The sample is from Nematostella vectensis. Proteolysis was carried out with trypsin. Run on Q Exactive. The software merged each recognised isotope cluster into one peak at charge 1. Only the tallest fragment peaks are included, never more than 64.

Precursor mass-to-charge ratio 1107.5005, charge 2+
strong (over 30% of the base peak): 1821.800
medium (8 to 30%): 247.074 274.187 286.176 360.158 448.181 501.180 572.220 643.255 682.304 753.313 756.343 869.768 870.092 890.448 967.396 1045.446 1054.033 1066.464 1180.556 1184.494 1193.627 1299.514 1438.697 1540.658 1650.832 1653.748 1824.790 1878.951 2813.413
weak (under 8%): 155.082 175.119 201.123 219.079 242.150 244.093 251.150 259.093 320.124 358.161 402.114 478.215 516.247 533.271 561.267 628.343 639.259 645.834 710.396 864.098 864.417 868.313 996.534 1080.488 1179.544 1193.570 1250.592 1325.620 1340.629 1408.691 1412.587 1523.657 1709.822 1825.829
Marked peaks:
  320.124 b3
  448.181 b4
  478.215 y4
  533.271 a5
  561.267 b5
  682.304 y6
  1184.494 y11
  1299.514 y12
  1540.658 y14
  1653.748 y15
Plausible peptides:
  FGDQILQIDGENMAGFDTDK | 90%
Modifications: none
Mass error: -3.7 ppm
Share of listed intensity explained: 14%
Backbone bonds with an ion: 8 of 19
Protein match: PDZ domain-containing protein (NEMVEDRAFT_v1g101975, A7S2D9)
Residues: 116-135
Precursor neutral mass: 2212.986 Da
Order not shown by the fragments: F1-D3, Q7-I8, G10-A14, G15-F16, D17-K20